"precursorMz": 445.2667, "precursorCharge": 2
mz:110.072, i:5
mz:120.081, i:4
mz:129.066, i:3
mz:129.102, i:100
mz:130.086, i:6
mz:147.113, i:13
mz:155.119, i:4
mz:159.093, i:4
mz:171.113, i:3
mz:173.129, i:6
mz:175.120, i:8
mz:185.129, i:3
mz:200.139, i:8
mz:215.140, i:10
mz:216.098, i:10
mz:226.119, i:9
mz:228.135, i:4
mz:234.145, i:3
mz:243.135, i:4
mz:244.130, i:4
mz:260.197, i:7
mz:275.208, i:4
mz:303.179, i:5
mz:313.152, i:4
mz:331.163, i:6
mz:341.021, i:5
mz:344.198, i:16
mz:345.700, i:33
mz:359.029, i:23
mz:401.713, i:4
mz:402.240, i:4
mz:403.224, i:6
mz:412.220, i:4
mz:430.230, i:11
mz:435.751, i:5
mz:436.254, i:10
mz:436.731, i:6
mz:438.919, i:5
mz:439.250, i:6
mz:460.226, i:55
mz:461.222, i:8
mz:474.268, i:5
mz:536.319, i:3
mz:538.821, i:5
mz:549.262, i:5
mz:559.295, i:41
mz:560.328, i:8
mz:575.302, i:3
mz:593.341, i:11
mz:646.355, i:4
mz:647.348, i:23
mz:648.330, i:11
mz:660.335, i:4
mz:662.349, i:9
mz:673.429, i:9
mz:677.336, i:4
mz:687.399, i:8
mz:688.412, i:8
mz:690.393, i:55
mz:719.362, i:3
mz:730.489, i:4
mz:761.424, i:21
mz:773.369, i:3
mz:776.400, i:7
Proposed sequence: KAPGVVYR
Confidence: very high, 99%
Competing matches: none close
PTMs: none
Elemental formula: C41H68N12O10
Explained intensity: 21%
Backbone bonds with an ion: 5 of 7
From protein: ATP synthase subunit alpha (atpA, F0RHV5)
Residues: 134-141
Species: Cellulophaga lytica
Order taken from the database: V5-Y7
Interpreted peaks:
m/z 175.120: y_1
m/z 536.319: y_4
m/z 593.341: y_5
m/z 690.393: y_6
m/z 345.700: y_6(2+)
m/z 761.424: y_7
m/z 200.139: b_2
m/z 226.119: int APG

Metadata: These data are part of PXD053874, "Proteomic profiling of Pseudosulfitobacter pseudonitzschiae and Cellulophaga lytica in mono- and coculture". The study covers Cellulophaga lytica and Pseudosulfitobacter pseudonitzschiae. Conditions of this sample: material: cells from agar colonies; medium: RMAR agar (1.2% agar). Digestion was done with trypsin. Instrument = Orbitrap Exploris 480; fragmentation = HCD.